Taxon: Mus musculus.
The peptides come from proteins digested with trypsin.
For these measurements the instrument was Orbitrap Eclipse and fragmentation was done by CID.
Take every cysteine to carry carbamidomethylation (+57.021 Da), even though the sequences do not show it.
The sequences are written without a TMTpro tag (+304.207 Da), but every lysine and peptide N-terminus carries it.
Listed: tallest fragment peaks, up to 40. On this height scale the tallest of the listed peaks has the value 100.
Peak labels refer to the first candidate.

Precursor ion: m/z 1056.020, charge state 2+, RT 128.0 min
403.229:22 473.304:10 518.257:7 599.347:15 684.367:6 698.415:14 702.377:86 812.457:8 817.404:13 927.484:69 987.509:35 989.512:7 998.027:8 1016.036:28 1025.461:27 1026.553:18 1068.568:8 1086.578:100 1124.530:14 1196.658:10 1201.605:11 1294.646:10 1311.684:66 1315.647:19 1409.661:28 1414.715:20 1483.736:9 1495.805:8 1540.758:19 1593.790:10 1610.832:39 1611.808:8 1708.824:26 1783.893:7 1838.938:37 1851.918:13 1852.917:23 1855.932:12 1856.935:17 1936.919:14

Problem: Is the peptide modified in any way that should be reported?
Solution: Yes, this peptide carries phosphorylation on S4.

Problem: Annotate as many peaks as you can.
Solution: 1086.578 -> y(10); 702.377 -> y(6); 927.484 -> b(7)-H3PO4; 1311.684 -> b(11)-H3PO4; 1610.832 -> b(14)-H3PO4; 1838.938 -> b(16)-H3PO4; 987.509 -> y(9); 1409.661 -> b(11); 1025.461 -> b(7); 403.229 -> y(3); 1414.715 -> y(13); 1540.758 -> y(15)-H3PO4; 1315.647 -> y(12); 1026.553 -> b(8)-H3PO4; 599.347 -> b(4)-H3PO4; 1936.919 -> b(16); 698.415 -> b(5)-H3PO4; 1124.530 -> b(8); 817.404 -> y(7); 1201.605 -> y(11); 473.304 -> b(2); 1196.658 -> b(10)-H3PO4; 1593.790 -> b(13); 1483.736 -> y(14)-H3PO4; 1611.808 -> y(16)-H3PO4; 1495.805 -> b(13)-H3PO4; 1068.568 -> y(10)-H2O; 812.457 -> b(6)-H3PO4; 518.257 -> y(4); 684.367 -> y(6)-H2O

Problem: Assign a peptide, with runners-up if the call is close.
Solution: {"PAGS(ph)VNDVGLDALDLDR": "99%"}